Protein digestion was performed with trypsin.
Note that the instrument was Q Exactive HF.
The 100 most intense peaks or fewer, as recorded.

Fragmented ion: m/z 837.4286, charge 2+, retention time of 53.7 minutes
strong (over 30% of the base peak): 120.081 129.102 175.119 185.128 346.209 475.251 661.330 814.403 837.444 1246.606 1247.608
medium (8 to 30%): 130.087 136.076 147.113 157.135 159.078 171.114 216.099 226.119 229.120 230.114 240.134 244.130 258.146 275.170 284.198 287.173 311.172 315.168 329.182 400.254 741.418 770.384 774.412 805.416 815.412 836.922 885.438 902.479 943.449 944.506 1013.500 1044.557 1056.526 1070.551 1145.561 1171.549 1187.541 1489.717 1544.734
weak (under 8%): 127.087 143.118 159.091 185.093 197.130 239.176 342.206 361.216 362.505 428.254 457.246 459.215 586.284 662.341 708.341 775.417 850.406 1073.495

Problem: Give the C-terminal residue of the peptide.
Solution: Lysine, K.

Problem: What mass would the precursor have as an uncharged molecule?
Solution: 1672.843 Da, found by subtracting 1.00728 from the m/z and multiplying the difference by 2.

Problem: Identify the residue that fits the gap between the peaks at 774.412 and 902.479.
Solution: Peak-to-peak difference 128.067; matches glutamine (Q), residue mass 128.059.

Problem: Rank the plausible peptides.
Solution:
1) LASGVTDQQLWEAQK, probability 0.99

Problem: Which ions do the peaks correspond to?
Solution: 129.102 y1-H2O; 130.087 y1-NH3; 147.113 y1; 157.135 a2; 159.078 int(AS); 159.091 imm. W; 185.128 b2; 216.099 int(ASG); 226.119 int(SGV-H2O); 244.130 int(SGV); 258.146 y2-NH3; 275.170 y2; 311.172 b4-H2O; 315.168 int(ASGV); 329.182 b4; 346.209 y3; 400.254 a5; 428.254 b5; 457.246 y4-H2O; 475.251 y4; 661.330 y5; 774.412 y6; 775.417 y6 M+1; 885.438 y7-NH3; 902.479 y7; 1013.500 y8-NH3; 1145.561 y9; 1246.606 y10; 1247.608 y10 M+1; 1489.717 y13

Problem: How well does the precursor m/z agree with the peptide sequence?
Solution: The error is +0.4 ppm relative to the theoretical m/z of 837.4283.

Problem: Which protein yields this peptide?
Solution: Sidoreflexin (DPMN_164684, A0A9D4IVV3), residues 56 to 70.

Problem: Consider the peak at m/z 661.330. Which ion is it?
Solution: The peak at m/z 661.330 belongs to y5, i.e. the last 5 residues (WEAQK), charge 1+.